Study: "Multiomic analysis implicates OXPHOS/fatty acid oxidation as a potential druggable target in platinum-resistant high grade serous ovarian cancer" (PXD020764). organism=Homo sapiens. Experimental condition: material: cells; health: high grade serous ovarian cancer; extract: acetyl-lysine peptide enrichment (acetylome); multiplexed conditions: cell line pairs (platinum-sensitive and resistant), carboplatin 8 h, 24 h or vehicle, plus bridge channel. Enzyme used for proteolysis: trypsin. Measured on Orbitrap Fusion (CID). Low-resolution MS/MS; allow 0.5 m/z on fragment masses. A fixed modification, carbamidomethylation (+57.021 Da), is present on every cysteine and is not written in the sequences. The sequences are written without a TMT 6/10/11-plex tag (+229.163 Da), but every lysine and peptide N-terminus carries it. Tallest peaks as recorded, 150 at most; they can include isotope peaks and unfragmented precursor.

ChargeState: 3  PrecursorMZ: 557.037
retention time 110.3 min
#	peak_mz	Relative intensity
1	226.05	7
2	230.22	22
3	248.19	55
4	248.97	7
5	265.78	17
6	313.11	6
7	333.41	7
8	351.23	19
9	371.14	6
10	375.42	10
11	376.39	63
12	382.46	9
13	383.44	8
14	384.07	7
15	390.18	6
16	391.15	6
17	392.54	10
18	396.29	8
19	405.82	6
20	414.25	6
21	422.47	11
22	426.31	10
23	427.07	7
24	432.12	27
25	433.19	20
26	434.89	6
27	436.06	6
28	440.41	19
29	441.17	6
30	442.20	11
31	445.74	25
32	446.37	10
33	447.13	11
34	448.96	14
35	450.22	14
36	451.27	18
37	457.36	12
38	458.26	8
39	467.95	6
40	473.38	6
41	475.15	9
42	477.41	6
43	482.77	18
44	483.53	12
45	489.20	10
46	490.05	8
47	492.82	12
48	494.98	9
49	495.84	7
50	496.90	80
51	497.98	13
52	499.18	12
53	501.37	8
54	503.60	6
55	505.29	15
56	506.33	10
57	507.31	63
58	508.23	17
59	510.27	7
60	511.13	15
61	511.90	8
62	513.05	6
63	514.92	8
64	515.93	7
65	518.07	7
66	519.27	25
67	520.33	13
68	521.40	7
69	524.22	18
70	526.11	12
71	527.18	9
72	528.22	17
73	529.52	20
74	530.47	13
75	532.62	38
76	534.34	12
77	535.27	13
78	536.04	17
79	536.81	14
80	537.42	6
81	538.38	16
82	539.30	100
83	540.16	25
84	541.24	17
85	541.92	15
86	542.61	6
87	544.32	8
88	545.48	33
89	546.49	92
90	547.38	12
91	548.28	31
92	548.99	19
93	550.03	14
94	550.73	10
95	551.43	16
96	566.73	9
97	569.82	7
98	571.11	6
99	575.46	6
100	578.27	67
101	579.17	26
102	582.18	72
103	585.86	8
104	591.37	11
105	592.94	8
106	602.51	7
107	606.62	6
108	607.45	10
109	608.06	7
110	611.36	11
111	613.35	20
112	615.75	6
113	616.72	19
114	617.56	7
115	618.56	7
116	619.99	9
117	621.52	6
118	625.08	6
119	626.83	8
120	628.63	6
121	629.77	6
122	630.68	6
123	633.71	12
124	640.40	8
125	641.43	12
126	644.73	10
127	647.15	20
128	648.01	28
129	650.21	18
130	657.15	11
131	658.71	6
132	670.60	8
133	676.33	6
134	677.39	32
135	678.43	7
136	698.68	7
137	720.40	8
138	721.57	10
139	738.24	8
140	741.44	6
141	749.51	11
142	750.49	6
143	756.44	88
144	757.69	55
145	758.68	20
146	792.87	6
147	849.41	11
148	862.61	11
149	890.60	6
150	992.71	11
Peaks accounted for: b8^2 546.49, b7^2 496.90, b9^2 582.18, y3 578.27, y2 507.31, y1 376.39, y4 677.39, y3 M+1 579.17, b6^2 440.41, y2 M+1 508.23, b7 992.71, y4 M+1 678.43
Call: LRPLGLLVAMK
Assignment confidence: secure
Monoisotopic mass: 1668.0890 Da | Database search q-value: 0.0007 | Source protein: CD320 antigen (CD320, Q9NPF0) | Taxon: Homo sapiens | Precursor neutral mass: 1668.089 Da | Stretches of unproven order: L1-L6